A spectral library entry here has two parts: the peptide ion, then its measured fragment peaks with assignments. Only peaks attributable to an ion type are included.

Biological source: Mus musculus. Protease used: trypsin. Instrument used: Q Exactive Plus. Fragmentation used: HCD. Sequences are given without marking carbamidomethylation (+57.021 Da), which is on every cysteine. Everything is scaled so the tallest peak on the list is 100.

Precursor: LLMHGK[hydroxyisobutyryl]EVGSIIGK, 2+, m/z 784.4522
[110.0715,47] <immonium H>|[129.1025,35] <y1-H2O>|[130.0862,20] <y1-NH3>|[147.1132,39] <y1>|[186.1241,17] <y2-H2O>|[187.1058,10] <y2-NH3>|[199.1806,32] <a2>|[204.1349,100] <y2>
[227.1770,25] <b2>|[241.1130,9] <int MH-CO>|[269.1081,13] <int MH>|[272.1607,13] <int GK[hydroxyisobutyryl]>|[317.2190,40] <y3>|[401.2030,15] <int GK[hydroxyisobutyryl]E>|[467.2797,9] <a4>|[495.2770,13] <b4>
[552.3010,14] <b5>|[574.3572,15] <y6>|[605.8449,27] <y11^2>|[671.3690,14] <y12^2>|[738.4318,8] <a6>|[766.4323,16] <b6>|[867.4828,8] <a7>|[895.4738,38] <b7>
[994.5436,25] <b8>|[1051.5637,24] <b9>|[1073.6176,24] <y10>|[1110.6024,7] <a10>|[1120.5819,41] <b10-H2O>|[1138.5922,41] <b10>|[1233.6606,19] <b11-H2O>|[1251.6860,12] <b11>
[1252.6868,12] <b11 iso1>
Assignment confidence: fairly high, 90%

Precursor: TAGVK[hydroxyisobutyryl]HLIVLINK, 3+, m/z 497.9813
[110.0715,15] <immonium H>|[129.1026,39] <y1-H2O>|[130.0865,11] <y1-NH3>|[145.0975,100] <a2>|[147.1133,17] <y1>|[157.0977,7] <int GV>|[173.0926,28] <b2>|[185.1653,4] <int IV-CO>
[199.1808,3] <int LI-CO>|[213.1603,8] <int IV>|[227.1758,4] <int LI>|[228.1350,8] <int IN>|[230.1142,4] <b3>|[243.1445,4] <y2-H2O>|[244.1297,11] <y2-NH3>|[251.1507,7] <int HL>
[261.1563,36] <y2>|[324.2037,4] <int K[hydroxyisobutyryl]H-CO>|[326.2443,8] <int LIV>|[352.1986,7] <int K[hydroxyisobutyryl]H>|[364.2350,4] <int HLI>|[371.2299,9] <int GVK[hydroxyisobutyryl]>|[374.2399,12] <y3>|[439.3300,4] <int LIVL>
[463.3062,5] <int HLIV>|[465.2832,5] <int K[hydroxyisobutyryl]HL>|[475.3199,5] <y8^2>|[487.3253,9] <y4>|[508.2874,9] <int GVK[hydroxyisobutyryl]H>|[578.3699,4] <int K[hydroxyisobutyryl]HLI>|[582.3817,7] <y9^2>|[586.3939,9] <y5>
[607.3944,3] <b11-H2O^2>|[660.4258,7] <y11^2>|[699.4836,7] <y6>|[812.5615,9] <y7>|[949.6229,9] <y8>
Assignment confidence: fairly high, 90%

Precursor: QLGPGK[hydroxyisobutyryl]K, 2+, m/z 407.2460
[127.0870,37] <int GP-CO>|[129.1026,38] <y1-H2O>|[130.0866,25] <y1-NH3>|[147.1133,41] <y1>|[155.0820,20] <int GP>|[212.1030,4] <int GPG>|[214.1557,60] <a2>|[224.1401,31] <b2-H2O>
[225.1239,47] <b2-NH3>|[242.1508,6] <b2>|[244.1664,31] <int GK[hydroxyisobutyryl]-CO>|[258.1639,59] <y4^2>|[272.1614,11] <int GK[hydroxyisobutyryl]>|[281.1617,14] <b3-H2O>|[286.6747,10] <y5^2>|[325.1878,6] <b6-H2O^2>
[343.2362,11] <y2-H2O>|[361.2457,34] <y2>|[369.2146,21] <int PGK[hydroxyisobutyryl]>|[398.2408,41] <p-H2O^2>|[400.2569,19] <y3-H2O>|[418.2674,65] <y3>|[426.2361,31] <int GPGK[hydroxyisobutyryl]>|[435.2365,11] <b5-H2O>
[497.3113,10] <y4-H2O>|[515.3204,49] <y4>|[572.3422,100] <y5>|[649.3729,4] <b6-H2O>|[685.4274,11] <y6>
Assignment confidence: fairly high, 90%

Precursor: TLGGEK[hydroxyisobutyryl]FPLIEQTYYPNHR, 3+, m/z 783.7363
[101.0707,6] <immonium Q>|[102.0551,3] <immonium E>|[120.0809,5] <immonium F>|[136.0762,12] <immonium Y>|[175.1192,14] <y1>|[183.1501,12] <int PL-CO>|[187.1446,100] <a2>|[211.1453,15] <int PL>
[212.1040,4] <int PN>|[215.1394,16] <b2>|[243.1348,3] <int IE>|[244.0945,3] <int GGE>|[262.1424,3] <y4^2>|[272.1613,4] <b3>|[312.1786,5] <y2>|[324.2309,4] <int PLI>
[326.1735,6] <int EK[hydroxyisobutyryl]-H2O>|[334.2139,6] <int K[hydroxyisobutyryl]F-CO>|[344.1843,4] <int EK[hydroxyisobutyryl]>|[362.2088,5] <int K[hydroxyisobutyryl]F>|[401.2064,5] <b7-H2O^2>|[430.2320,4] <a5>|[440.2148,5] <b5-H2O>|[453.2735,4] <int PLIE>
[458.2269,12] <b5>|[506.2509,6] <y4-NH3>|[523.2759,35] <y4>|[654.3508,4] <b6-H2O>|[686.3376,20] <y5>|[765.8908,3] <y12^2>|[839.4329,3] <y13^2>|[849.4000,21] <y6>
[950.4513,22] <y7>|[962.4915,3] <b16^2>|[1060.5033,3] <y8-H2O>|[1061.4888,5] <y8-NH3>|[1078.5082,19] <y8>|[1189.5420,5] <y9-H2O>|[1207.5514,25] <y9>|[1320.6309,11] <y10>
[1513.7559,3] <y12-NH3>|[1530.7766,19] <y12>
Assignment confidence: fairly high, 90%